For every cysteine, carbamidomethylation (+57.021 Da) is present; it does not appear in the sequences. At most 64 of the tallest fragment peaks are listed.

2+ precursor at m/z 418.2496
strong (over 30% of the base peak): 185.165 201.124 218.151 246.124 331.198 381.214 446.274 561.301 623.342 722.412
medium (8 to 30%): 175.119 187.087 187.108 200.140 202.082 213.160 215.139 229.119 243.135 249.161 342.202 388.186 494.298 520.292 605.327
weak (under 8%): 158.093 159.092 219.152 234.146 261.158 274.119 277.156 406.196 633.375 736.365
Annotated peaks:
218.151  y2 +AK
381.214  y3 +Y
494.298  y4 +L
623.342  y5 +E
722.412  y6 +V
213.160  b2 +IV
342.202  b3 +E
200.140  y2-H2O
201.124  y2-NH3
605.327  y5-H2O
185.165  a2
215.139  internal EL-CO
229.119  internal VE
243.135  internal EL
249.161  internal LY-CO
277.156  internal LY
388.186  internal ELY-H2O
406.196  internal ELY
What it could be:
- IVELYAK - 0.95
PTMs: none
Elemental formula: C40H66N8O11
Theoretical neutral mass: 834.4851 Da
Mass error: -0.5 ppm
Intensity explained: 63%
Bonds covered: 5 of 6
Source protein: Cytochrome c peroxidase, mitochondrial (THAPSDRAFT_37054, B8CBC5)
Location: 212-218
Stretches of unproven order: A6-K7

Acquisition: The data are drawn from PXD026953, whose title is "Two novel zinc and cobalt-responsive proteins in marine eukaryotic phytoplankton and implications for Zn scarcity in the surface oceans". Experimental condition: organism: Thalassiosira pseudonana; strain: CCMP1335; material: whole cells; treatment: cobalt added (no zinc); time: log phase; medium: EDTA-buffered trace metal seawater medium. Peptides were produced with trypsin as the protease. MS/MS acquired on Q Exactive.